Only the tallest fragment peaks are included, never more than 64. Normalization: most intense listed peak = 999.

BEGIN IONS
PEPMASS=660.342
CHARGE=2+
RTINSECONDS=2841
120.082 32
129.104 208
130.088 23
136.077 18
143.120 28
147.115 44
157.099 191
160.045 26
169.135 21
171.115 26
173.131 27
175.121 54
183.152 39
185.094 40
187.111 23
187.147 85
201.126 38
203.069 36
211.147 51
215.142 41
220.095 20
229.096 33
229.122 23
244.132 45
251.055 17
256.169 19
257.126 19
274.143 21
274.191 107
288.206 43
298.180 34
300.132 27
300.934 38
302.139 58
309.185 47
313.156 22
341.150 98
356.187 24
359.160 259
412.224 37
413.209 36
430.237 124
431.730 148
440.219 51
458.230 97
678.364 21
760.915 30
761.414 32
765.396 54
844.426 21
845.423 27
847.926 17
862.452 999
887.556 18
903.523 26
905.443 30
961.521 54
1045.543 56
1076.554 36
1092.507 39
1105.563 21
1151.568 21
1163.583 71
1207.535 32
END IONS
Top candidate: GVSDVPSFNEIR
Match probability: 99%
PTMs: none
Molecular formula: C57H90N16O20
Monoisotopic mass: 1318.6517 Da
Cleavages seen: 8 of 11
Measured neutral mass: 1318.669 Da
Order not shown by the fragments: G1-V2, F8-E10
Marked peaks: {"y1": 175.12, "y2": 288.21, "y5": 678.36, "y6": 765.40, "y7": 862.45, "y7²⁺": 431.73, "y8": 961.52, "y9": 1076.55, "y10": 1163.58, "b2": 157.10, "b3": 244.13, "b4": 359.16, "b5": 458.23, "y7-NH3": 845.42, "b4-H2O": 341.15, "b5-H2O": 440.22, "a2": 129.10, "a5": 430.24, "int PS": 185.09, "int VS": 187.11, "int SD": 203.07, "int VSD": 302.14, "imm. F": 120.08}

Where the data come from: Experimental condition: material: bacterial cells; medium: meat simulation medium; time: exponential growth phase. The sample was digested using trypsin. MS2 spectra: HCD, acquired on Q Exactive HF-X.